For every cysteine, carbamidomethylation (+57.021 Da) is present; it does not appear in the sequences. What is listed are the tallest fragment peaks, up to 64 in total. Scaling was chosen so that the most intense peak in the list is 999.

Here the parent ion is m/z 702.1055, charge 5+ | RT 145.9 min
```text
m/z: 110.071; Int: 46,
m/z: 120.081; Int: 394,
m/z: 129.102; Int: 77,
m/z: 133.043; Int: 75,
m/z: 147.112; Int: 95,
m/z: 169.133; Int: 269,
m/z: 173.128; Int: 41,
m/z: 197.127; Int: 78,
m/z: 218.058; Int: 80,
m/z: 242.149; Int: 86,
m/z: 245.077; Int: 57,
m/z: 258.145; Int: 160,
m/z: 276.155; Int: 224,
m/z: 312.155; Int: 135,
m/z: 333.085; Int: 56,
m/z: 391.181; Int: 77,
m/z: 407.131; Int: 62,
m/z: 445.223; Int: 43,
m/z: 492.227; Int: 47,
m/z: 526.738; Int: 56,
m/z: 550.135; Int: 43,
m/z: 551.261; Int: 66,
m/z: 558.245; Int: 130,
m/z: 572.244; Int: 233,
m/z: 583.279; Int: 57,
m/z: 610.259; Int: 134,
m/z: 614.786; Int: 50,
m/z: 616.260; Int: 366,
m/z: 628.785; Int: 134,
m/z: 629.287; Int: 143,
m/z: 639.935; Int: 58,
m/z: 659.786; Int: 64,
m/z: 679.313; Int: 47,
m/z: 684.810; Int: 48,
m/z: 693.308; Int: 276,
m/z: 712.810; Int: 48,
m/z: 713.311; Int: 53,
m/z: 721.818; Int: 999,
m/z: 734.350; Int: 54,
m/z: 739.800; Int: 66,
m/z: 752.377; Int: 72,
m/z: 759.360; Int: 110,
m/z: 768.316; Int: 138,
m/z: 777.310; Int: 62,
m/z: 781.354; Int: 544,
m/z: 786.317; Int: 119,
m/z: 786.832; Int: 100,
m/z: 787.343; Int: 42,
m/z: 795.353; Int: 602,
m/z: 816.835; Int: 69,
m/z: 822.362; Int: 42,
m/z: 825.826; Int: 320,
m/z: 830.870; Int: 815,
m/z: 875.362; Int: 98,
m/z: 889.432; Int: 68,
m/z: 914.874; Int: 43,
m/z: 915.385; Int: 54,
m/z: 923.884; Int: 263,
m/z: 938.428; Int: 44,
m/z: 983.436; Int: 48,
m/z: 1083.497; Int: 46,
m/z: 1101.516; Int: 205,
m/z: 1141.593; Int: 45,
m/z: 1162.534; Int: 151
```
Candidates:
- RSLSEADSHCLEGFAPVDGCGCPDHTFLDEK (99%)
Modified residues: only the fixed ones; Molecular formula: C146H220N42O53S3; Theoretical neutral mass: 3505.4973 Da; Share of listed intensity explained: 79%; Protein: Mucin-2 (MUC2, Q02817); Protein's organism: Homo sapiens; Order taken from the database: R1-D7, S8-H9, G21-C22, P23-D24, T26-L28
Annotated peaks: imm(H) at 110.071, imm(F) at 120.081, y(1)-H2O at 129.102, imm(C(cam)) at 133.043, y(1) at 147.112, int. PV-CO at 169.133, int. PV at 197.127, int. GC at 218.058, int. DE at 245.077, y(2)-H2O at 258.145, y(2) at 276.155, int. PVD at 312.155, int. DGC at 333.085, y(3) at 391.181, y(7)++ at 445.223, b(9)++ at 492.227, y(9)++ at 551.261, b(10)++ at 572.244, y(16)+++ at 616.260, b(11)++ at 628.785, b(11)++ 13C at 629.287, y(17)+++ at 639.935, y(11)++ at 659.786, b(12)++ at 693.308, b(13)-H2O++ at 712.810, b(13)-NH3++ at 713.311, b(13)++ at 721.818, y(12)++ at 739.800, y(6) at 752.377, b(7) at 759.360, y(13)++ at 768.316, b(14)-NH3++ at 786.832, b(14)++ at 795.353, b(15)-NH3++ at 822.362, y(14)++ at 825.826, b(15)++ at 830.870, y(15)++ at 875.362, y(7) at 889.432, y(16)-H2O++ at 914.874, y(16)-NH3++ at 915.385, y(16)++ at 923.884, y(9)-H2O at 1083.497, y(9) at 1101.516

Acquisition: The sample originates from Homo sapiens. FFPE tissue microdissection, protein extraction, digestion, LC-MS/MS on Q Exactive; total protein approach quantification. Experimental condition: material: colorectal tissue, microdissected cells (FFPE); clinical group: normal mucosa. Note that fragmentation was by HCD.